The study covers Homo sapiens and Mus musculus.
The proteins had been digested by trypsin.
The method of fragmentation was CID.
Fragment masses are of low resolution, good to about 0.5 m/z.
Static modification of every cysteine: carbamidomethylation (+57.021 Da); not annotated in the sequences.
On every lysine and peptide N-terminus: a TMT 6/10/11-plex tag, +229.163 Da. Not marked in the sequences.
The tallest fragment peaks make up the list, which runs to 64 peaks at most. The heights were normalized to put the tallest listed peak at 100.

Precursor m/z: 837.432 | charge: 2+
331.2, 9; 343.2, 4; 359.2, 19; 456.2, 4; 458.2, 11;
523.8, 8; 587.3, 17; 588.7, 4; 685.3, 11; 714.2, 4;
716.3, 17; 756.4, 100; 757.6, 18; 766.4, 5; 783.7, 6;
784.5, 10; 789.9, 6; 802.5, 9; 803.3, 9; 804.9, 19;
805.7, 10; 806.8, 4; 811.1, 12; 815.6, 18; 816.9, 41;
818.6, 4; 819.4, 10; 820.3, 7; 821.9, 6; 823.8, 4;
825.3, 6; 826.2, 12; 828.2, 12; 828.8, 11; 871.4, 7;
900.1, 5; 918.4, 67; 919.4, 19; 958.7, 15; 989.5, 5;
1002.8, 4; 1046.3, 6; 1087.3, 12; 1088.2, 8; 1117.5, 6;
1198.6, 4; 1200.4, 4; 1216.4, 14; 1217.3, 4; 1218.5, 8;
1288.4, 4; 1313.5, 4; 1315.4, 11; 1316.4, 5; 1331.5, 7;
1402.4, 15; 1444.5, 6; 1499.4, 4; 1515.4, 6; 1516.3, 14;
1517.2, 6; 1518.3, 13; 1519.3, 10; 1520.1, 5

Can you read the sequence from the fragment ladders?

A precursor at m/z 837.432 with charge 2+ means a neutral mass of 1672.849 Da.

For the y series, read from the C-terminus and start from water plus a proton (19.018):
y 343.2: +324.2 = an unassigned stretch
y 456.2: +113.0 = L/I
y 685.3: +229.1 = a gap that may be D + N, or Q + T (this step gives no order)
y 756.4: +71.1 = A
y 871.4: +115.0 = D
y 958.7: +87.3 = S
y 1087.3: +128.6 = E
y 1216.4: +129.1 = E
y 1315.4: +99.0 = V
Mass difference, last y ion to MH+: 358.5 = E with the terminal +229.16

The b series is read from the N-terminus and starts from a proton (1.007):
b1 359.2: +358.2 = E with the terminal +229.16
b2 458.2: +99.0 = V
b3 587.3: +129.1 = E
b4 716.3: +129.0 = E
b5 803.3: +87.0 = S
b6 918.4: +115.1 = D
b7 989.5: +71.1 = A
b8 1046.3: +56.8 = G
b9 1117.5: +71.2 = A
b10 1218.5: +101.0 = T
b11 1331.5: +113.0 = L/I
Difference between MH+ less water and the last b ion: 324.3 = an unassigned stretch

These singly charged ions give only part of the sequence: EVEESDAGATL[gap 324.2]. Read L as L or I.

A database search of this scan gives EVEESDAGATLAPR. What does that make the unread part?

Gap 324.2 -> APR (324.191)
The whole peptide comes to 1672.847 Da, against 1672.849 measured.

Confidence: 0.99
Fragment ions:
331.2 → a1
343.2 → y3
359.2 → b1
456.2 → y4
458.2 → b2
587.3 → b3
685.3 → y7
716.3 → b4
756.4 → y8
757.6 → y8 iso1
803.3 → b5
828.2 → p-H2O++
871.4 → y9
918.4 → b6
919.4 → b6 iso1
958.7 → y10
989.5 → b7
1046.3 → b8
1087.3 → y11
1088.2 → y11 iso1
1117.5 → b9
1198.6 → y12-H2O
1200.4 → b10-H2O
1216.4 → y12
1217.3 → y12 iso1
1218.5 → b10
1313.5 → b11-H2O
1315.4 → y13
1316.4 → y13 iso1
1331.5 → b11